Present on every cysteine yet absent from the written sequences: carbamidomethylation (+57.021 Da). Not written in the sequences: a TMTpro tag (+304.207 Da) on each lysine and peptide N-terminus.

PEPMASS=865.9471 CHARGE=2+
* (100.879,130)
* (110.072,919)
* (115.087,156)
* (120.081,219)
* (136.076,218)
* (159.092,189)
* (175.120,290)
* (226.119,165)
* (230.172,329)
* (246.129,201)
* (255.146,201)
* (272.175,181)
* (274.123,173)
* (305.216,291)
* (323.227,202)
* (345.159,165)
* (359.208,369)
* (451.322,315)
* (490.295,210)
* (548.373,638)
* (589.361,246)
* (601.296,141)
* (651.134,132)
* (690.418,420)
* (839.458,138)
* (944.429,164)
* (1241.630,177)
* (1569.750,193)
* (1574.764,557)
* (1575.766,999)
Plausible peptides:
* GQVTWFGYESPR, probability 0.99
Calculated mass: 1729.8749 Da
Explained intensity: 35%
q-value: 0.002
Source protein: RUN domain-containing protein 3B (Rundc3b, Q6PDC0)
Measured neutral mass: 1729.880 Da
Ion assignments:
120.081	imm F
136.076	imm Y
159.092	imm W
175.120	y1
255.146	y2-NH3
272.175	y2
305.216	tag ion
359.208	y3
490.295	b2
589.361	b3
690.418	b4
1241.630	y10

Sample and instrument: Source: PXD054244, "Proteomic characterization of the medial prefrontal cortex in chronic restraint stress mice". The origin of the sample is Mus musculus. Experimental condition: material: medial prefrontal cortex. The protease here was trypsin. MS/MS acquired on Orbitrap Fusion Lumos.